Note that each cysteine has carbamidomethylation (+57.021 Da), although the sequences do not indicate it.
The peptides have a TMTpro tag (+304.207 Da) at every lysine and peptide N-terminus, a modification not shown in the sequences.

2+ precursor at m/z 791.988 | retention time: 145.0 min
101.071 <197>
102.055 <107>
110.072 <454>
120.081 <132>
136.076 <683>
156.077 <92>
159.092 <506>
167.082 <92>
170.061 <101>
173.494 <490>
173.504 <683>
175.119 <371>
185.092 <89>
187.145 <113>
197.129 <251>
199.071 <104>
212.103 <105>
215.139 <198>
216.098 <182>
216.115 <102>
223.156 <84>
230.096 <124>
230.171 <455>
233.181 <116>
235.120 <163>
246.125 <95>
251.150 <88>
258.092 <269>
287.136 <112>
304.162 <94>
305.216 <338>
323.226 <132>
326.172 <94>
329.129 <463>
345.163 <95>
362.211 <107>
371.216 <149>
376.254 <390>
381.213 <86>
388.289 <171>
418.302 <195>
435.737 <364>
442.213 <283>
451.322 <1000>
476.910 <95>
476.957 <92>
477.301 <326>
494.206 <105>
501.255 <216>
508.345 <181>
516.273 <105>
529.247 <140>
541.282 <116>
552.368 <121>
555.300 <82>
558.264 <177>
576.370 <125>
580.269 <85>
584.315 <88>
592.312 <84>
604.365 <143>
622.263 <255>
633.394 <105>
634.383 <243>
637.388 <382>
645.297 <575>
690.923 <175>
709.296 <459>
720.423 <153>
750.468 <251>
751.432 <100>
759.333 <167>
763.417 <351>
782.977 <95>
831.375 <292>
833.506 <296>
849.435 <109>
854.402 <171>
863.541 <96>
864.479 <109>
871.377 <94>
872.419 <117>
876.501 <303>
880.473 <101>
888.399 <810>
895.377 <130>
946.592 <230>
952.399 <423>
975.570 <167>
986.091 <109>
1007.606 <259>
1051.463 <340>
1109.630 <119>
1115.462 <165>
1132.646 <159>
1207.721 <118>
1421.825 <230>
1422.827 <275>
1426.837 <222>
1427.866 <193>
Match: ATVGSLLGEK - high
Modified residues: only the fixed ones | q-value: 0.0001 | From protein: HEAT repeat-containing protein 5B (Heatr5b, Q8C547) | Position in protein: 363-372 | Protein's organism: Mus musculus | Observed mass: 1581.961 Da
Peak annotations: 102.055 [imm(E)], 305.216 [tag ion], 376.254 [b(1)], 451.322 [y(1)], 477.301 [b(2)], 576.370 [b(3)], 604.365 [y(9)^2], 633.394 [b(4)], 637.388 [y(3)], 720.423 [b(5)], 750.468 [y(4)], 782.977 [precursor-18^2], 833.506 [b(6)], 946.592 [b(7)], 1007.606 [y(7)], 1132.646 [b(9)], 1207.721 [y(9)]

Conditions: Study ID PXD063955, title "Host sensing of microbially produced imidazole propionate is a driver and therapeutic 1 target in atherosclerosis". The sample is from Mus musculus. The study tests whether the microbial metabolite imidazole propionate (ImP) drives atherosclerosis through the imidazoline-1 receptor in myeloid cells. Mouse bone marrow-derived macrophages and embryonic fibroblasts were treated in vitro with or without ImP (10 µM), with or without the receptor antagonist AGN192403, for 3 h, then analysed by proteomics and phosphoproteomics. The digest was prepared with trypsin. The instrument in this experiment was Orbitrap Fusion; ions were fragmented by HCD.